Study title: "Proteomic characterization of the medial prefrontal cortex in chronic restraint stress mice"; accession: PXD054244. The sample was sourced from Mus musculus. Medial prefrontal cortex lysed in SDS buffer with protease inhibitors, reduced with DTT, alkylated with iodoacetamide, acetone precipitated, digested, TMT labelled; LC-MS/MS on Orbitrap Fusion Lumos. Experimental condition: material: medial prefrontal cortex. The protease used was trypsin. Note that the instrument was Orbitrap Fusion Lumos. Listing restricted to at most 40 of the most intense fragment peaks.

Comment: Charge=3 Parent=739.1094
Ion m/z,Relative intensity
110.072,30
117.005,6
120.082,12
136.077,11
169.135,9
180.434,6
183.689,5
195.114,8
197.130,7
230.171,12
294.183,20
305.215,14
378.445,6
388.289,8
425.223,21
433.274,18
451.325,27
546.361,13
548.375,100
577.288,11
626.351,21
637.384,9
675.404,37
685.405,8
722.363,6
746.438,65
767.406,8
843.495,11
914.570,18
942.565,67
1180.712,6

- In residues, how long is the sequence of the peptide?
  The peptide is 15 residues long.

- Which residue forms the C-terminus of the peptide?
  Lysine (K)

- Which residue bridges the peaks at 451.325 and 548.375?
  Here the gap is 97.050, a match for proline (P) with its residue mass of 97.053.

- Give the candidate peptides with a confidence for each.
  1) [+304.2071]-QLEAPVPPVMTSLPK[+304.2071] (confidence 99%)

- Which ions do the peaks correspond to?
  169.135  int(PV-CO)
195.114  int(PP)
197.130  int(PV)
294.183  int(PVP)
305.215  intact tag
425.223  int(PPVM)
433.274  b1
451.325  y1
546.361  b2
548.375  y2
637.384  y9^2
675.404  b3
746.438  b4
843.495  b5
914.570  a6
942.565  b6

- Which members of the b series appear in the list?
  b1, b2, b3, b4, b5 and b6.

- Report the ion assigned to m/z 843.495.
  At m/z 843.495 the ion is b5, which denotes the first 5 residues (QLEAP), charge 1+.

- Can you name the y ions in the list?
  y1, y2 and y9.

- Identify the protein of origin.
  Magnesium transporter MRS2 homolog, mitochondrial (Mrs2, Q5NCE8), residues 390 to 404.